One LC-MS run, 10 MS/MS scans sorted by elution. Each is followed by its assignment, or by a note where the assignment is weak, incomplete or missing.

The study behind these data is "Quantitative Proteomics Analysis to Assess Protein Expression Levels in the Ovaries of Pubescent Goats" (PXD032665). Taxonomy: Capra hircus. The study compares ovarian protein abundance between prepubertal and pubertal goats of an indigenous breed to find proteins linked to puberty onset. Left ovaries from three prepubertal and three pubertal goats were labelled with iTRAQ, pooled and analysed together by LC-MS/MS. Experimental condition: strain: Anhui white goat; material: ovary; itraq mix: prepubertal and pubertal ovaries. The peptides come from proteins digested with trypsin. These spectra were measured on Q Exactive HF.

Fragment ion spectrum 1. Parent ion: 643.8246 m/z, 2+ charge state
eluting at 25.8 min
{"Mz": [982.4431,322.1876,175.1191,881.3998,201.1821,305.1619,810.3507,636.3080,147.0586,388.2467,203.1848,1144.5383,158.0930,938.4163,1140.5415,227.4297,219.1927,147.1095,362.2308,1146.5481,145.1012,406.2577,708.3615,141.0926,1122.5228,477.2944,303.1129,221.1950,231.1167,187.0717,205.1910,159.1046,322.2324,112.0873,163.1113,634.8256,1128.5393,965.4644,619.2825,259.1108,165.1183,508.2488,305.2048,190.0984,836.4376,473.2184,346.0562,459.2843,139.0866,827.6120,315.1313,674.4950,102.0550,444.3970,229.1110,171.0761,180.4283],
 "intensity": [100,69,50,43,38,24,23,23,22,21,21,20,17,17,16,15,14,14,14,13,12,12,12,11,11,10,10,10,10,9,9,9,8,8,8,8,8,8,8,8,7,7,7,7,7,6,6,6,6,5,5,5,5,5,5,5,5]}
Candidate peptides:
* [iTRAQ8plex]-TAC[Propionamide]GAGEFR (probable, 90%)
Monoisotopic mass: 1285.6392 Da; Stretches of unproven order: none
What each peak is:
m/z 102.0550: imm. E
m/z 112.0873: imm. R-NH3
m/z 158.0930: y1-NH3
m/z 175.1191: y1
m/z 303.1129: internal AC[Propionamide]G
m/z 305.1619: y2-NH3
m/z 315.1313: internal GAGE
m/z 322.1876: y2
m/z 406.2577: b1
m/z 459.2843: b2-H2O
m/z 477.2944: b2
m/z 508.2488: y4
m/z 619.2825: y6-NH3
m/z 634.8256: parent-H2O 2+
m/z 636.3080: y6
m/z 708.3615: b4
m/z 810.3507: y7
m/z 836.4376: b6
m/z 881.3998: y8
m/z 965.4644: b7

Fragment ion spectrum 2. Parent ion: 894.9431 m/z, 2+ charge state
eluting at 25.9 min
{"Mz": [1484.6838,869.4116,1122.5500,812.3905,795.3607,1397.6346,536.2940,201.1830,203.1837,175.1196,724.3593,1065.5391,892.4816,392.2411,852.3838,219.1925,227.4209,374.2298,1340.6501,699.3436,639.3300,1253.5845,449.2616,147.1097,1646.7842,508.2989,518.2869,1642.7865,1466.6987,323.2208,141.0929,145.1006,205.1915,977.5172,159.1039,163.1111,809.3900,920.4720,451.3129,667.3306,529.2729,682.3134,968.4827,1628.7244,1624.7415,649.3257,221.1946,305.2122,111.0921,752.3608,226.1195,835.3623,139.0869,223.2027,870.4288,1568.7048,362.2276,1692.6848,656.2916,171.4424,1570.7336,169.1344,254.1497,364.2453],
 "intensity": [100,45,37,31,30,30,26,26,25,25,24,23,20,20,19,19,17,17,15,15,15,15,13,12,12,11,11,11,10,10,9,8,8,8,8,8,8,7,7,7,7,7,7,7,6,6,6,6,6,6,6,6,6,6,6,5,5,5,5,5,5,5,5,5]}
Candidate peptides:
* [iTRAQ8plex]-SGSMGPVGP[Oxidation]P[Oxidation]GPAGER (favoured, 75%)
What each peak is:
m/z 175.1196: y1
m/z 226.1195: internal GPA
m/z 254.1497: internal GPV
m/z 305.2122: whole tag
m/z 364.2453: a1
m/z 392.2411: b1
m/z 449.2616: b2
m/z 508.2989: a3
m/z 518.2869: b3-H2O
m/z 529.2729: y5
m/z 536.2940: b3
m/z 649.3257: b4-H2O
m/z 667.3306: b4
m/z 682.3134: y7-NH3
m/z 699.3436: y7
m/z 724.3593: b5
m/z 795.3607: y8-NH3
m/z 812.3905: y8
m/z 852.3838: y9-NH3
m/z 869.4116: y9
m/z 892.4816: a7
m/z 920.4720: b7
m/z 968.4827: y10
m/z 977.5172: b8
m/z 1065.5391: y11
m/z 1122.5500: y12
m/z 1253.5845: y13
m/z 1340.6501: y14
m/z 1397.6346: y15

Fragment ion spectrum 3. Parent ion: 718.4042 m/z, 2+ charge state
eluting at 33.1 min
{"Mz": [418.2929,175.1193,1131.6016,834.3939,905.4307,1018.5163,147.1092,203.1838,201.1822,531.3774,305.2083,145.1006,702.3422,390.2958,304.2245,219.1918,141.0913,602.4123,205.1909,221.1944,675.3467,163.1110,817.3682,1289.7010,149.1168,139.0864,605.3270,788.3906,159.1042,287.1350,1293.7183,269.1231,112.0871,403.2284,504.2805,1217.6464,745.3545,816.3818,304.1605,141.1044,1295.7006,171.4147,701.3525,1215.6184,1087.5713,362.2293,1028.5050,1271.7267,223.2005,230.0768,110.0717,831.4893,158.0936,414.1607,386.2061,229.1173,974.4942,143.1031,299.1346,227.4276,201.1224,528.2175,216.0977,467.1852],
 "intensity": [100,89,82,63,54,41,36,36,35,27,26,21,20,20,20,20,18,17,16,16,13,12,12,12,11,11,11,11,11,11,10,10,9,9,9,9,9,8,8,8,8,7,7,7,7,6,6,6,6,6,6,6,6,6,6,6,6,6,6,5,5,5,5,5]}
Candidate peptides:
* [iTRAQ8plex]-LIAN[Deamidated]NTTVER (favoured, 70%)
* [iTRAQ8plex]-LIANN[Deamidated]TTVER (outside chance, 30%)
The site of the modification is ambiguous.
What each peak is (best match):
m/z 112.0871: imm. R-NH3
m/z 158.0936: y1-NH3
m/z 175.1193: y1
m/z 201.1224: internal TV
m/z 216.0977: internal NT
m/z 229.1173: internal VE
m/z 230.0768: internal N[Deamidated]N
m/z 287.1350: y2-NH3
m/z 304.1605: y2
m/z 386.2061: y3-NH3
m/z 390.2958: a1
m/z 403.2284: y3
m/z 418.2929: b1
m/z 504.2805: y4
m/z 531.3774: b2
m/z 602.4123: b3
m/z 605.3270: y5
m/z 701.3525: y6-H2O
m/z 702.3422: y6-NH3
m/z 816.3818: y7-H2O
m/z 817.3682: y7-NH3
m/z 831.4893: b5
m/z 834.3939: y7
m/z 905.4307: y8
m/z 1018.5163: y9

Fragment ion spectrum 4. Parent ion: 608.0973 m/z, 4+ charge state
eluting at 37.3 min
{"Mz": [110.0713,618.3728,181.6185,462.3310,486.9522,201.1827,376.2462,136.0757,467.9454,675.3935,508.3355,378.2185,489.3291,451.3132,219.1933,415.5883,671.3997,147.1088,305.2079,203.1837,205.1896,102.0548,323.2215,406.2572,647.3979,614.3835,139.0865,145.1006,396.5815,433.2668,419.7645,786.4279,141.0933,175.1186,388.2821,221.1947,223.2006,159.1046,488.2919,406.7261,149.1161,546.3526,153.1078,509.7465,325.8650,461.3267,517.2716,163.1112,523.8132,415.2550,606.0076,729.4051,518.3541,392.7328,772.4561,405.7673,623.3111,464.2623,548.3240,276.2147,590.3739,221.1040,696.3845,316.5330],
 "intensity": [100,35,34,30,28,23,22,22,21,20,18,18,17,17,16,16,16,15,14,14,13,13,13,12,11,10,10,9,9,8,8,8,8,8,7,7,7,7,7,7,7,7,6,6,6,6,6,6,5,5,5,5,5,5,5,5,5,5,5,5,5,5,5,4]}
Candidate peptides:
* [iTRAQ8plex]-ALEHK[iTRAQ8plex]VD[Carbamidomethyl]LEDYK[iTRAQ8plex] (outside chance, 20%)
* [iTRAQ8plex]-ALEHK[iTRAQ8plex]VDLE[Carbamidomethyl]DYK[iTRAQ8plex] (outside chance, 20%)
* [iTRAQ8plex]-ALEHK[iTRAQ8plex]VDLED[Carbamidomethyl]YK[iTRAQ8plex] (outside chance, 15%)
* [iTRAQ8plex]-ALE[Carbamidomethyl]HK[iTRAQ8plex]VDLEDYK[iTRAQ8plex] (outside chance, 10%)
The site of the modification is ambiguous.
What each peak is (best match):
m/z 102.0548: imm. E
m/z 110.0713: imm. H
m/z 136.0757: imm. Y
m/z 305.2079: whole tag
m/z 376.2462: b1
m/z 378.2185: b4 2+
m/z 396.5815: b5 3+
m/z 451.3132: y1
m/z 486.9522: b7 3+
m/z 489.3291: b2
m/z 590.3739: a3
m/z 606.0076: b10 3+
m/z 614.3835: y2
m/z 618.3728: b3
m/z 729.4051: y3

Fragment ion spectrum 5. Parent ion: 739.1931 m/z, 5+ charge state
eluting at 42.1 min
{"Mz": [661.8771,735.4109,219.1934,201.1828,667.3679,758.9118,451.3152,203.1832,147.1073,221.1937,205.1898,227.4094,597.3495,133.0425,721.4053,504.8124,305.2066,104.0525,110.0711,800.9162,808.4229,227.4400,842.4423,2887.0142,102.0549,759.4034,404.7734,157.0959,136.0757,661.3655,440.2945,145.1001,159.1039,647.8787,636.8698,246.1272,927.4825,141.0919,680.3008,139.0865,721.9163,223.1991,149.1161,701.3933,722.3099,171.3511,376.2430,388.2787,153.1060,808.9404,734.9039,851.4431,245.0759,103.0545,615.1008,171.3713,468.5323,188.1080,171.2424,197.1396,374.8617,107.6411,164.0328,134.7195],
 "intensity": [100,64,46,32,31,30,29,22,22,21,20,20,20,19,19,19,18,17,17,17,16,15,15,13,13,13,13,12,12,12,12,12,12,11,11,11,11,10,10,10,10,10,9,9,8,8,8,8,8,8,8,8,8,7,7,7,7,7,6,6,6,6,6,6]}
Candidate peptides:
* [iTRAQ8plex]-AK[iTRAQ8plex]AEGQEFMTTC[Carbamidomethyl]LVDEEEMK[iTRAQ8plex]K[iTRAQ8plex] with an M+1 precursor (secure, 99%)
Monoisotopic mass: 3689.9389 Da; Stretches of unproven order: G5-Q6, T11-L13, E17-K20
What each peak is:
m/z 102.0549: imm. E
m/z 104.0525: imm. M
m/z 133.0425: imm. C(cam)
m/z 376.2430: b1
m/z 404.7734: b2 2+
m/z 440.2945: b3 2+
m/z 451.3152: y1
m/z 504.8124: b4 2+
m/z 597.3495: b6 2+
m/z 636.8698: y5 2+
m/z 661.8771: b7 2+
m/z 701.3933: y6 2+
m/z 735.4109: b8 2+
m/z 758.9118: y7 2+
m/z 800.9162: b9 2+
m/z 808.4229: y8 2+
m/z 842.4423: b10-H2O 2+
m/z 851.4431: b10 2+

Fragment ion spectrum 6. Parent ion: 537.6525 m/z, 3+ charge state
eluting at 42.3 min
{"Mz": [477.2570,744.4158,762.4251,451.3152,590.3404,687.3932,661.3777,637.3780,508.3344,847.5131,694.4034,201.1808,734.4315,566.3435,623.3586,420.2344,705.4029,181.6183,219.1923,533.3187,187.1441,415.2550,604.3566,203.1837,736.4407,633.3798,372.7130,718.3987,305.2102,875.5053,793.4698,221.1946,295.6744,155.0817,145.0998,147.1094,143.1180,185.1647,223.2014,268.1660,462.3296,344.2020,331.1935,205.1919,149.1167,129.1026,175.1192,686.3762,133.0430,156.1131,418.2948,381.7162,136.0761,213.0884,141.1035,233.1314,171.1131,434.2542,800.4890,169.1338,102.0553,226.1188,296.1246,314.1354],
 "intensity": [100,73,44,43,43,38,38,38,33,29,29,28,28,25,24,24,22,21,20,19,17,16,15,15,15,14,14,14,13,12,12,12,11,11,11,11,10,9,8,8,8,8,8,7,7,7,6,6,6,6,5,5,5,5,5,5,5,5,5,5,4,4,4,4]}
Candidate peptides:
* [iTRAQ8plex]-D[Carbamidomethyl]IATIVADK[iTRAQ8plex] (favoured, 75%)
What each peak is:
m/z 143.1180: internal VA-CO
m/z 171.1131: internal VA
m/z 305.2102: whole tag
m/z 451.3152: y1
m/z 477.2570: b1
m/z 566.3435: y2
m/z 590.3404: b2
m/z 633.3798: a3
m/z 637.3780: y3
m/z 661.3777: b3
m/z 734.4315: a4
m/z 736.4407: y4
m/z 744.4158: b4-H2O
m/z 762.4251: b4
m/z 847.5131: a5
m/z 875.5053: b5

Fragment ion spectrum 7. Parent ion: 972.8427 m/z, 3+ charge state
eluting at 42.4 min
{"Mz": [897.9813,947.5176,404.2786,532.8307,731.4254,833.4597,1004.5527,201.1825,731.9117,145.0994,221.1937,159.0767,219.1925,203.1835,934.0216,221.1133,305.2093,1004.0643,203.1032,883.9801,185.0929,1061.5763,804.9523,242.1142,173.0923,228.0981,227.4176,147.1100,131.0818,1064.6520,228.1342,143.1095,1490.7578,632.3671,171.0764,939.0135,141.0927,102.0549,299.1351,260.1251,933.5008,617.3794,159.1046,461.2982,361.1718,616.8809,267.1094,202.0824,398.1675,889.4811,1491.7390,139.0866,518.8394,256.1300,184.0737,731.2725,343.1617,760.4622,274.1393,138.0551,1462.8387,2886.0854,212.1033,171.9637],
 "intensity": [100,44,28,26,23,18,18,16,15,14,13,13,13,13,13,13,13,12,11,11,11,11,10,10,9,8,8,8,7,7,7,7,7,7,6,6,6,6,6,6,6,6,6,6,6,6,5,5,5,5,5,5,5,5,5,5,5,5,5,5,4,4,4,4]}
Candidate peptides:
* [iTRAQ8plex]-VGGNK[iTRAQ8plex]PAGGDFGEVLNSTASASATT (secure, 99%)
Monoisotopic mass: 2915.5086 Da; Termini: one end was not made by the enzyme; Stretches of unproven order: G3-N4, P6-A7, G8-D10, N16-A23
What each peak is:
m/z 102.0549: y1-H2O
m/z 131.0818: internal AS-CO
m/z 159.0767: internal AS
m/z 173.0923: internal TA
m/z 202.0824: internal NS
m/z 203.1032: y2-H2O
m/z 221.1133: y2
m/z 228.1342: internal LN
m/z 242.1142: internal STA-H2O
m/z 260.1251: internal STA
m/z 274.1393: y3-H2O
m/z 305.2093: whole tag
m/z 361.1718: y4-H2O
m/z 398.1675: internal PAGGD
m/z 404.2786: b1
m/z 461.2982: b2
m/z 532.8307: b5 2+
m/z 616.8809: b7 2+
m/z 617.3794: b7 2+ isotope
m/z 632.3671: b4
m/z 731.4254: b10 2+
m/z 804.9523: b11 2+
m/z 833.4597: b12 2+
m/z 889.4811: b13-NH3 2+
m/z 897.9813: b13 2+
m/z 939.0135: b14-NH3 2+
m/z 947.5176: b14 2+
m/z 1004.0643: b15 2+
m/z 1064.6520: b5

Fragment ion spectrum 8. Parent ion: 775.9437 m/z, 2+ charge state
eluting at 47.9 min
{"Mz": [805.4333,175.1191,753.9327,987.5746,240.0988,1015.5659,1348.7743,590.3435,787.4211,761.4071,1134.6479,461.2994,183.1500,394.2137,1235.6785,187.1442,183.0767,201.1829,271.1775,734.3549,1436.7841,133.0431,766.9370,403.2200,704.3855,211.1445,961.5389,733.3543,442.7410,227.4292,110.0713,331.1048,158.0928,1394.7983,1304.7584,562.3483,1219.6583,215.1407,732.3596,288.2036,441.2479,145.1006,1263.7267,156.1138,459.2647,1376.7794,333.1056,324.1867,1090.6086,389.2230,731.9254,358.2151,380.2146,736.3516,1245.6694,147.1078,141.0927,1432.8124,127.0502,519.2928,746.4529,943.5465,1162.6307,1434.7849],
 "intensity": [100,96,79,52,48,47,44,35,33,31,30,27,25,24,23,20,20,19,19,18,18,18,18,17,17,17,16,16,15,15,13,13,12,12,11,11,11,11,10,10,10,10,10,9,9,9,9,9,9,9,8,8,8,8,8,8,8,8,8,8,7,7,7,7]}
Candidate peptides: no confident match

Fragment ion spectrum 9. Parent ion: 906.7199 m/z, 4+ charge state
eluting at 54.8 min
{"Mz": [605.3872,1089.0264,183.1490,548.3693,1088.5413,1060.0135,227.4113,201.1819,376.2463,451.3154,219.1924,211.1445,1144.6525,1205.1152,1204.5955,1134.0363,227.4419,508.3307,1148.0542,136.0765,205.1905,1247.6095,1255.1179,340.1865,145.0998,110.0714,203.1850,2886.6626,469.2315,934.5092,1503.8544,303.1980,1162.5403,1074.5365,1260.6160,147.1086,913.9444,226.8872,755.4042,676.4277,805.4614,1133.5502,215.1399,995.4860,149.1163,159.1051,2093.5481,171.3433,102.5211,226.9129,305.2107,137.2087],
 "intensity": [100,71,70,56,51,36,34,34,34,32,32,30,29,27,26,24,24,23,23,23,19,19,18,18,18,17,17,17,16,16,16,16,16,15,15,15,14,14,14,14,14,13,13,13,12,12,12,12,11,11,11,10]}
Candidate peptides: no reliable match

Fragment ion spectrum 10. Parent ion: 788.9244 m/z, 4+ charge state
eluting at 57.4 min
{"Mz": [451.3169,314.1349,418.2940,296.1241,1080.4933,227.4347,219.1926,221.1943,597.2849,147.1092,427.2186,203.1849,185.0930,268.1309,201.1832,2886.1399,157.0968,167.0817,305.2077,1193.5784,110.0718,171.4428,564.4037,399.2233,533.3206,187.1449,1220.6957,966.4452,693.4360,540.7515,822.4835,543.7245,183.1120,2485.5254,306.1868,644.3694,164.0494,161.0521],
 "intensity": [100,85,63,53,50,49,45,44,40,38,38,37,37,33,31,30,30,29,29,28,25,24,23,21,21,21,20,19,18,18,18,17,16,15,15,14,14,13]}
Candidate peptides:
* [iTRAQ8plex]-LN[Deamidated]M[Oxidation]DGNNLVTIPSELPSTLEELK[iTRAQ8plex] (probable, 85%)
* [iTRAQ8plex]-LNM[Oxidation]DGN[Deamidated]NLVTIPSELPSTLEELK[iTRAQ8plex] (outside chance, 5%)
The site of the modification is ambiguous.
Monoisotopic mass: 3151.6784 Da; Stretches of unproven order: M3-N6, V9-L15, P16-L19
What each peak is (best match):
m/z 296.1241: internal PSE-H2O
m/z 314.1349: internal PSE
m/z 399.2233: internal TIPS
m/z 418.2940: b1
m/z 427.2186: internal IPSE
m/z 451.3169: y1
m/z 533.3206: b2
m/z 564.4037: y2
m/z 693.4360: y3
m/z 822.4835: y4
m/z 966.4452: b6
m/z 1080.4933: b7
m/z 1193.5784: b8
m/z 1220.6957: y8